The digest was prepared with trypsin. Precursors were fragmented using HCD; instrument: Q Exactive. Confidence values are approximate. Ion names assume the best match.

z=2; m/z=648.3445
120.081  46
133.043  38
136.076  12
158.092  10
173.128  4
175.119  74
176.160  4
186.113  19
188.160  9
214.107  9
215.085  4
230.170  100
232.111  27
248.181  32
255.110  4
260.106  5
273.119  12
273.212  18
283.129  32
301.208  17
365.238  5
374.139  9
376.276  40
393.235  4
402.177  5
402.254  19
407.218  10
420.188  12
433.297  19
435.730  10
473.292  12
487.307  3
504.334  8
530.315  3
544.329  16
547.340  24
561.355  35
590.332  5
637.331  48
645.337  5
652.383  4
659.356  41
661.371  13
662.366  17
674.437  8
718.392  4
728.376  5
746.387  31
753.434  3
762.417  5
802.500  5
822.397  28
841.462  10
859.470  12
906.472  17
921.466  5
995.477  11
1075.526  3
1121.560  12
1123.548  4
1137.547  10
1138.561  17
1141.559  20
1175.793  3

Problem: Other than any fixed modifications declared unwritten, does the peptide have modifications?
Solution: Yes, the following: a TMT 6/10/11-plex tag on the N-terminus.

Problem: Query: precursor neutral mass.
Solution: Multiplying (m/z − 1.00728) by 2 gives a neutral mass of 1294.674 Da.

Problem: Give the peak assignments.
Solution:
| m/z | ion |
|---|---|
| 175.119 | y1 +R |
| 637.331 | y5 |
| 995.477 | y9 |
| 301.208 | b1 +[TMT6plex]-A |
| 402.254 | b2 +T |
| 473.292 | b3 +A |
| 544.329 | b4 +A |
| 659.356 | b5 +D |
| 746.387 | b6 +S |
| 859.470 | b7 +L |
| 1121.560 | b9 +FD |
| 158.092 | y1-NH3 |
| 273.119 | y2-NH3 |
| 420.188 | y3-NH3 |
| 728.376 | b6-H2O |
| 841.462 | b7-H2O |
| 273.212 | a1 |
| 718.392 | a6 |
| 120.081 | imm. F |
| 230.170 | whole tag |

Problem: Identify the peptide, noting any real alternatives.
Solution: [TMT6plex]-ATAADSLFDR - 99%

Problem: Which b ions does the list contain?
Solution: b1, b2, b3, b4, b5, b6, b7 and b9.

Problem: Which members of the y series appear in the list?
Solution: y1, y5 and y9.